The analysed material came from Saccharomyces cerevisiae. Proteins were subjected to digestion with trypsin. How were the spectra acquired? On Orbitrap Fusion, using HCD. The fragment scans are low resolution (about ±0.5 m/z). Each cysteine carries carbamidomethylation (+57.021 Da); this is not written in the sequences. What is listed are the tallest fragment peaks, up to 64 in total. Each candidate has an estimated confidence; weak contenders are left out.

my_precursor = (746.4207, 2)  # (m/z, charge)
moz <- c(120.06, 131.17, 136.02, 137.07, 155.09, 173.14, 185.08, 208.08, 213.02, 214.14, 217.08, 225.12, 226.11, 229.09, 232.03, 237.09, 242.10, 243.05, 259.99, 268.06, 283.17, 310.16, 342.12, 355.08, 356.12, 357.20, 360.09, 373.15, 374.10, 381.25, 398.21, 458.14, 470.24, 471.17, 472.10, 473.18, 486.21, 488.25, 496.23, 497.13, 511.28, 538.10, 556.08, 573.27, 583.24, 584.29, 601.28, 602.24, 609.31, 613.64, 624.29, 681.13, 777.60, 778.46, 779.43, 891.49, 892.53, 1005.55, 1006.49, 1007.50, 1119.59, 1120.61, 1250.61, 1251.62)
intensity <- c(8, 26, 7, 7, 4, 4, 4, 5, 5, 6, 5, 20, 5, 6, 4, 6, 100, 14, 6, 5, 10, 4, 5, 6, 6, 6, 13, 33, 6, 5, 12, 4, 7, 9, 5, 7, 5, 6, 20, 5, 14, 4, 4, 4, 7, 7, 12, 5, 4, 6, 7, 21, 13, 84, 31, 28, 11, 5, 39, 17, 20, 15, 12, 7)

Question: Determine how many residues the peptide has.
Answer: 14 residues in total.

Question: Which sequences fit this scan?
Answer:
1. IQMLDLPGIIDGAK[Label:13C(6)15N(2)], probability 0.99

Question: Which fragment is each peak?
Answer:
* 155.09 = y(1)
* 226.11 = y(2)
* 283.17 = y(3)
* 398.21 = y(4)
* 511.28 = y(5)
* 624.29 = y(6)
* 778.46 = y(8)
* 891.49 = y(9)
* 1006.49 = y(10)
* 1119.59 = y(11)
* 1250.61 = y(12)
* 242.10 = b(2)
* 373.15 = b(3)
* 486.21 = b(4)
* 601.28 = b(5)
* 208.08 = y(2)-H2O
* 225.12 = b(2)-NH3
* 355.08 = b(3)-H2O
* 356.12 = b(3)-NH3
* 583.24 = b(5)-H2O
* 584.29 = b(5)-NH3
* 214.14 = a(2)
* 573.27 = a(5)
* 374.10 = b(3) M+1
* 602.24 = b(5) M+1
* 779.43 = y(8) M+1
* 892.53 = y(9) M+1
* 1007.50 = y(10) M+1
* 1120.61 = y(11) M+1
* 1251.62 = y(12) M+1

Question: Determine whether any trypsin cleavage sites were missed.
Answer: Zero missed sites.

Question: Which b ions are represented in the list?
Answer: b2, b3, b4 and b5.